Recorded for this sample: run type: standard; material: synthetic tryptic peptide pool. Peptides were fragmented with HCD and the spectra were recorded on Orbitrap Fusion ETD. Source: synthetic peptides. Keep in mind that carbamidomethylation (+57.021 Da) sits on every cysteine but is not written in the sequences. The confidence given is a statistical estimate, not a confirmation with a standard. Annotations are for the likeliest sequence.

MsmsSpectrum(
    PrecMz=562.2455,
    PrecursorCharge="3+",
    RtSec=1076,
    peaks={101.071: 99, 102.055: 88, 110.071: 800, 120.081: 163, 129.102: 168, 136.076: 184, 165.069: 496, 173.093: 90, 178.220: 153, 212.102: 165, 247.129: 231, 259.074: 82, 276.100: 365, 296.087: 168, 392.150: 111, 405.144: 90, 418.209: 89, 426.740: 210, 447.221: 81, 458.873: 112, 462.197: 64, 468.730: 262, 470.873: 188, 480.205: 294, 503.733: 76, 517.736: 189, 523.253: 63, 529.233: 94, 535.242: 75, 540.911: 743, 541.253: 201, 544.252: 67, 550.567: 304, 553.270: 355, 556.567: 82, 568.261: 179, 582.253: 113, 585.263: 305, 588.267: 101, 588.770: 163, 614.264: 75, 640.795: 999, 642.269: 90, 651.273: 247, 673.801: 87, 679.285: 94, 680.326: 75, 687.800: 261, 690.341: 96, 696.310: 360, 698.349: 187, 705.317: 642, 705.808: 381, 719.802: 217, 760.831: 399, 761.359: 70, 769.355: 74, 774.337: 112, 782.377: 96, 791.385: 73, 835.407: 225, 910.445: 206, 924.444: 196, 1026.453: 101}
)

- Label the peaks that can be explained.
  y2 +LD = 247.129 | y5 +SNH = 585.263 | y6 +I = 698.349 | y7 +H = 835.407 | y7²⁺ = 418.209 | y8²⁺ +T = 468.730 | y11²⁺ +SQE = 640.795 | y12²⁺ +E = 705.317 | y13²⁺ +Q = 769.355 | b2 +M[Oxidation]Q = 276.100 | b3 +E = 405.144 | b11²⁺ = 651.273 | b12²⁺ +H = 719.802 | y6-H2O = 680.326 | y10-H2O²⁺ = 588.267 | y10-NH3²⁺ = 588.770 | y12-H2O²⁺ = 696.310 | y13-NH3²⁺ = 760.831 | b2-CH4SO = 212.102 | b2-NH3 = 259.074 | b11-H2O²⁺ = 642.269 | precursor-CH4SO³⁺ = 540.911 | precursor-NH3³⁺ = 556.567 | imm. Q = 101.071 | imm. E = 102.055 | imm. H = 110.071 | precursor-CH4SO³⁺ M+1 = 541.253 | y12²⁺ M+1 = 705.808

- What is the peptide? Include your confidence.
  1. M[Oxidation]QESQETHISNHLD, 0.99